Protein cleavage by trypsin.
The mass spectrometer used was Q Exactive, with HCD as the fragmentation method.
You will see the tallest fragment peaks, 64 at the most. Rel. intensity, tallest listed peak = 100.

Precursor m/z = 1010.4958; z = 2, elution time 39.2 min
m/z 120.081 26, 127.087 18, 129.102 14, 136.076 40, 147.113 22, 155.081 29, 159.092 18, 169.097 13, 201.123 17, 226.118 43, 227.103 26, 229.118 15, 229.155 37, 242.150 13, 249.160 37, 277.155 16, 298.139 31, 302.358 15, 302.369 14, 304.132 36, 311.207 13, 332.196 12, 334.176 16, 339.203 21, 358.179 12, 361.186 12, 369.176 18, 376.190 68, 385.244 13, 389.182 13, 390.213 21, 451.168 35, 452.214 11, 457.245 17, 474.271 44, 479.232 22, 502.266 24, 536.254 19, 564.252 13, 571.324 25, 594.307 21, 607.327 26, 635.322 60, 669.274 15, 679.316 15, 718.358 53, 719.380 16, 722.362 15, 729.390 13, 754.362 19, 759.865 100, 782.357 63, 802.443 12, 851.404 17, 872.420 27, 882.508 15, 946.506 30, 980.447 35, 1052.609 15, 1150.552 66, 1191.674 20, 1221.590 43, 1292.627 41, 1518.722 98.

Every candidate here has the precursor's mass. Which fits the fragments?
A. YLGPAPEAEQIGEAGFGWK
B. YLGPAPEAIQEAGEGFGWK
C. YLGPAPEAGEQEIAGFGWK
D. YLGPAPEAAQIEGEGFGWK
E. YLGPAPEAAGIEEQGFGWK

Candidate E.

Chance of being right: 0.99
Fragment matches: 120.081 is F immonium; 129.102 is y(1)-H2O; 136.076 is Y immonium; 147.113 is y(1); 159.092 is W immonium; 226.118 is internal GPA; 242.150 is internal AGI; 249.160 is a(2); 277.155 is b(2); 298.139 is internal APE; 334.176 is b(3); 339.203 is internal LGPA; 369.176 is internal APEA; 390.213 is y(3); 474.271 is a(5); 502.266 is b(5); 594.307 is y(5); 722.362 is y(6); 759.865 is y(14)^2; 851.404 is y(7); 872.420 is y(17)^2; 980.447 is y(8); 1150.552 is y(10); 1221.590 is y(11); 1292.627 is y(12); 1518.722 is y(14)